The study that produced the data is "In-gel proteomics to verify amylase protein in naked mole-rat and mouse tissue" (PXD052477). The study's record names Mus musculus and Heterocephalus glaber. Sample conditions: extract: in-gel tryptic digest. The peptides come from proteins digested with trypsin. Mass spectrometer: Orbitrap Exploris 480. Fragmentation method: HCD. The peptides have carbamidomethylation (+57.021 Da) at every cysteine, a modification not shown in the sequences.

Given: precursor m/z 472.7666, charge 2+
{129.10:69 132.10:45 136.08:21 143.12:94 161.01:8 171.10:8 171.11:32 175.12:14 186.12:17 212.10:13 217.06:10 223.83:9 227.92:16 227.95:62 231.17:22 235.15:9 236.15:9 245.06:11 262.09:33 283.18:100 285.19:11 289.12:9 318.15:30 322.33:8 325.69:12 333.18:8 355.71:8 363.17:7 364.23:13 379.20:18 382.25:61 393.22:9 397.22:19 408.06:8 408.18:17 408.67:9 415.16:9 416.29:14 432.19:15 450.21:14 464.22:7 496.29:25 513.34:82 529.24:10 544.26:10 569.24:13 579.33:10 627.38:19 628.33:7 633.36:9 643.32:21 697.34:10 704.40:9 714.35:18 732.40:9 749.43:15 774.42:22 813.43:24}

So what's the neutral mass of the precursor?
First m/z − 1.00728, then × 2: 943.519 Da.

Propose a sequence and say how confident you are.
GLM[+15.9949]NPGKVL (0.99)

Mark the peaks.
[(132.10, "y1"), (143.12, "a2"), (171.11, "b2"), (231.17, "y2"), (283.18, "int(PGK)"), (285.19, "int(GKV)"), (318.15, "b3"), (379.20, "y7-NH3²⁺"), (382.25, "int(PGKV)"), (397.22, "int(NPGK)"), (415.16, "b4-NH3"), (416.29, "y4"), (432.19, "b4"), (513.34, "y5"), (529.24, "b5"), (569.24, "b6-NH3"), (627.38, "y6"), (697.34, "b7-NH3"), (714.35, "b7"), (749.43, "b8-CH4SO"), (774.42, "y7"), (813.43, "b8")]

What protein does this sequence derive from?
Probable D-lactate dehydrogenase, mitochondrial (Ldhd, Q7TNG8, Mus musculus), residues 476 to 484; number of other genes with the same peptide: 2.

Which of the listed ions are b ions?
b2, b3, b4, b5, b7 and b8.

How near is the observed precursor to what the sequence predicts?
Computed m/z 472.7653, giving +2.7 ppm error.